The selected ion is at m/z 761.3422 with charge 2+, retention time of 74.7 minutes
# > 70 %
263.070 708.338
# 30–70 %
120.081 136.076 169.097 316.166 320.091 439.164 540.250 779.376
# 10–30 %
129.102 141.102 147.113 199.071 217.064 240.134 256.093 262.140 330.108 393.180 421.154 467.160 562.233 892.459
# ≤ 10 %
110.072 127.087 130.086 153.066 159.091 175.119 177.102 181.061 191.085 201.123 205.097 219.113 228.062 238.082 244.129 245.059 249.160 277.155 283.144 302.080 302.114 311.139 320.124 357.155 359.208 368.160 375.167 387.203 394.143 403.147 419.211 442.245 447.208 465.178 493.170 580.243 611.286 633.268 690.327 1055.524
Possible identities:
1) M(ox)DGFYIAPAFMDK - very high
Elemental formula: C70H100N14O20S2 | Monoisotopic mass: 1520.6680 Da | Explained intensity: 84% | Bonds covered: 11 of 12 | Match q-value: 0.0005 | Neutral mass: 1520.670 Da | Specificity: one end was not made by the enzyme
Assignments:
147.11,y1 +K
262.14,y2 +D
393.18,y3 +M
540.25,y4 +F
611.29,y5 +A
708.34,y6 +P
779.38,y7 +A
892.46,y8 +I
1055.52,y9 +Y
263.07,b2 +M(ox)D
320.09,b3 +G
467.16,b4 +F
129.10,y1-H2O
130.09,y1-NH3
244.13,y2-H2O
375.17,y3-H2O
690.33,y6-H2O
199.07,b2-CH4SO
245.06,b2-H2O
256.09,b3-CH4SO
302.08,b3-H2O
439.16,a4
141.10,internal AP-CO
169.10,internal AP
177.10,internal GF-CO
205.10,internal GF
219.11,internal AF
240.13,internal APA
249.16,internal YI-CO
277.16,internal YI
283.14,internal FY-CO
311.14,internal FY
316.17,internal PAF
320.12,internal DGF
368.16,internal GFY
387.20,internal APAF
394.14,internal FMD
447.21,internal PAFM
465.18,internal AFMD
562.23,internal PAFMD
120.08,imm F
136.08,imm Y

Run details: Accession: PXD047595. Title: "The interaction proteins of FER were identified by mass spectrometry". Sampled organism(s): Arabidopsis thaliana. The sample: genotype: FER-GFP transgenic; treatment: FER-GFP pull-down. Cleaved with trypsin. Instrument: Q Exactive Plus, HCD.